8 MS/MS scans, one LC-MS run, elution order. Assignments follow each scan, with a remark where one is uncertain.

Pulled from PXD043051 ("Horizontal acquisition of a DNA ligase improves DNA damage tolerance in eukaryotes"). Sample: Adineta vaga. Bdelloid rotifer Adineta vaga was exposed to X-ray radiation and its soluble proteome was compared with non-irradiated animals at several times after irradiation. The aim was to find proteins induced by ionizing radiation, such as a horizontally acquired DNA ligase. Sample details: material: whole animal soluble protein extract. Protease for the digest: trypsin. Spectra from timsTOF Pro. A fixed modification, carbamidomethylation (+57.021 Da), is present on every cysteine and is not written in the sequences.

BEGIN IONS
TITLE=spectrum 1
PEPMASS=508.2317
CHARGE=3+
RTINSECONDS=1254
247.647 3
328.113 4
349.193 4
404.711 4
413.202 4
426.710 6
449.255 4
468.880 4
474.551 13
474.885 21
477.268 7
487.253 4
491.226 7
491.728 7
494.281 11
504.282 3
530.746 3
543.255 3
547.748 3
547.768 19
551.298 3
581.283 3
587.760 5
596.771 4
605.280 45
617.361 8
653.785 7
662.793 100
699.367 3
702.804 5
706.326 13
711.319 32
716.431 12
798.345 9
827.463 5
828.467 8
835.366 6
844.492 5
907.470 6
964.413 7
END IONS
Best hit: none found
Measured neutral mass: 1521.673 Da

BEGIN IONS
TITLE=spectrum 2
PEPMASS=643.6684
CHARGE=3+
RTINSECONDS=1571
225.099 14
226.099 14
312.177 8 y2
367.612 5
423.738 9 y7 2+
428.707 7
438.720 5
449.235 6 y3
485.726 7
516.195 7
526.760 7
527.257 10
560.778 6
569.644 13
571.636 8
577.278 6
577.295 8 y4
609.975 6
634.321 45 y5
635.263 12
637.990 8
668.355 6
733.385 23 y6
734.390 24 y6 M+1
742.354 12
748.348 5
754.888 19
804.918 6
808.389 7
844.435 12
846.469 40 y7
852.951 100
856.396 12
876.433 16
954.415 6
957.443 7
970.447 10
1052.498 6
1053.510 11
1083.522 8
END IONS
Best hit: THPVASM(ox)NNILVGQHHR isolated at M+2 (60%) / TH(ox)PVASMNNILVGQHHR isolated at M+2 (15%) / THP(ox)VASMNNILVGQHHR isolated at M+2 (15%)
Measured neutral mass: 1927.983 Da (M+2 peak)

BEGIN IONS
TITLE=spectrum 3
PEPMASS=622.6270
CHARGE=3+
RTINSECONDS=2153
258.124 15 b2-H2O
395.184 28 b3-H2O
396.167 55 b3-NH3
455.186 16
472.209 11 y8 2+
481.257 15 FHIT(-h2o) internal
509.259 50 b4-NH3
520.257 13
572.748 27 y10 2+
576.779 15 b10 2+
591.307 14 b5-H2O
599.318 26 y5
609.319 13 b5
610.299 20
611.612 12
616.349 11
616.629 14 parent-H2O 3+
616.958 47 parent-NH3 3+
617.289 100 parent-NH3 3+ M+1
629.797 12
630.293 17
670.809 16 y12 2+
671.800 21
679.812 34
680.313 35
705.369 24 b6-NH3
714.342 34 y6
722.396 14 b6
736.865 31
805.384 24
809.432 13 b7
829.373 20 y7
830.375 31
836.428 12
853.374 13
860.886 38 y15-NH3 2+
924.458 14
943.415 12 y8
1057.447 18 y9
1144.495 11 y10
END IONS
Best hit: QFHIT(-h2o)LSNNDDHSLDK (85%)
PTMs: dehydration on T5
Precursor error: -6.0 ppm
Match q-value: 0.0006
Measured neutral mass: 1864.859 Da

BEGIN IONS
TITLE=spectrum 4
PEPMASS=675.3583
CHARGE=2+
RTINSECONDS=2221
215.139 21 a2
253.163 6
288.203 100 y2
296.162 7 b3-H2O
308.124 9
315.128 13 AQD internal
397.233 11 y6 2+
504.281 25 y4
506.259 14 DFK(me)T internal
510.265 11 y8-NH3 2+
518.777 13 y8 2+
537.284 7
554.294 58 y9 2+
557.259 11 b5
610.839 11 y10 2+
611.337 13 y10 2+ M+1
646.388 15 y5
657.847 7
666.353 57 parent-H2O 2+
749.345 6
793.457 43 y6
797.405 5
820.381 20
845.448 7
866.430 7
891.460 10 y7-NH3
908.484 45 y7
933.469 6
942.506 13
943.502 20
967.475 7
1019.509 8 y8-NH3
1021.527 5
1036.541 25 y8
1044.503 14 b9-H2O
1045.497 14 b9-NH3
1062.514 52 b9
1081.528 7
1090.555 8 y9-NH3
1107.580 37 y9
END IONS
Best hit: EIAQDFK(me)TDLR (50%) / EIAQDFKTD(me)LR (40%)
Measured neutral mass: 1348.702 Da

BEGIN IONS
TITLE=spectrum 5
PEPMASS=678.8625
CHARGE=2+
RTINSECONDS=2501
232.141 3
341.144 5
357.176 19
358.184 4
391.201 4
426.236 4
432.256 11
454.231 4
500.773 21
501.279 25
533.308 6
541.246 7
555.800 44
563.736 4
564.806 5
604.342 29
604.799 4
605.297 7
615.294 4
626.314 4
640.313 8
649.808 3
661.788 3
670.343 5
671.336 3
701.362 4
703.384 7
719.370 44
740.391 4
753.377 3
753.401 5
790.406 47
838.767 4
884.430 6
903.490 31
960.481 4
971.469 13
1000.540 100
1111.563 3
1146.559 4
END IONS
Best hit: not identified
Measured neutral mass: 1355.710 Da

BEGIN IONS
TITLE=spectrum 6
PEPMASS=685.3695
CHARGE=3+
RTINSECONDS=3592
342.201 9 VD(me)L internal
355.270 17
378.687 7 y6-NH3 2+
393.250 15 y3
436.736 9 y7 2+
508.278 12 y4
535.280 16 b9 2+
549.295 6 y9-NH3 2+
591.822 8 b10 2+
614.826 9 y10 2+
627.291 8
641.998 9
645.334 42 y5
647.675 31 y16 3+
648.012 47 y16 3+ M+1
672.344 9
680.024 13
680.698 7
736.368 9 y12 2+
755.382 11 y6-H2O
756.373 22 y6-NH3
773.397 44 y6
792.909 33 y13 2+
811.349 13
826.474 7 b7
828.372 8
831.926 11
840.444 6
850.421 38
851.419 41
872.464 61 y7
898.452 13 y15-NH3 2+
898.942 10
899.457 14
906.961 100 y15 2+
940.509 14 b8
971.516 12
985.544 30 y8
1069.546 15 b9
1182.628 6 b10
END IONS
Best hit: LKVD(me)LENNELVQHDFVK (50%) / LK(me)VDLENNELVQHDFVK (25%)
Measured neutral mass: 2053.087 Da

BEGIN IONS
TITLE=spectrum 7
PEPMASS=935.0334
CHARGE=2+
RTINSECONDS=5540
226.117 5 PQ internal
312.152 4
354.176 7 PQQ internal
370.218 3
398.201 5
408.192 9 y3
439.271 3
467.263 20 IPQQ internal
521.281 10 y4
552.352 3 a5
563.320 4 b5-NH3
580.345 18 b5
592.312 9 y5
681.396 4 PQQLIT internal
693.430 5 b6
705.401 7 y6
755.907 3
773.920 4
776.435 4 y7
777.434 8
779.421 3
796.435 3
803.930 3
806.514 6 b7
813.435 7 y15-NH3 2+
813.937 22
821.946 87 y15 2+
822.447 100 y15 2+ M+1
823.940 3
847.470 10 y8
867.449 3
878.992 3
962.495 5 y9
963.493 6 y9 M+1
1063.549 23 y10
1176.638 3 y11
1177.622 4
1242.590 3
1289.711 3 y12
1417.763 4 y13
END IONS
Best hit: LIPQQLITDAALALCTK (99%)
PTMs: only the fixed ones
Precursor error: +4.3 ppm
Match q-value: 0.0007
Measured neutral mass: 1868.052 Da

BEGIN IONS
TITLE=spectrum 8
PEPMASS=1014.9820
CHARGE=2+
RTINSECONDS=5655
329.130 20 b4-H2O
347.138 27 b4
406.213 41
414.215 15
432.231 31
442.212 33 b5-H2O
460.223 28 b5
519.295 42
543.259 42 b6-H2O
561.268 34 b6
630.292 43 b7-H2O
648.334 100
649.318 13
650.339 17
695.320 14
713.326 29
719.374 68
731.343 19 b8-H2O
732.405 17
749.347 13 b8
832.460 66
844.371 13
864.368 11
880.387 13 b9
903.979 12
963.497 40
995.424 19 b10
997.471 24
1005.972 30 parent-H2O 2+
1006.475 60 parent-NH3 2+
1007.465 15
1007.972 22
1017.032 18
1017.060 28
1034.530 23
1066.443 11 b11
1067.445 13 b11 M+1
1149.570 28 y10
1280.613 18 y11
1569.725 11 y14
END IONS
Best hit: MGGTLTSTMDAM(ox)LAE(me)IQTK (35%)
Measured neutral mass: 2027.949 Da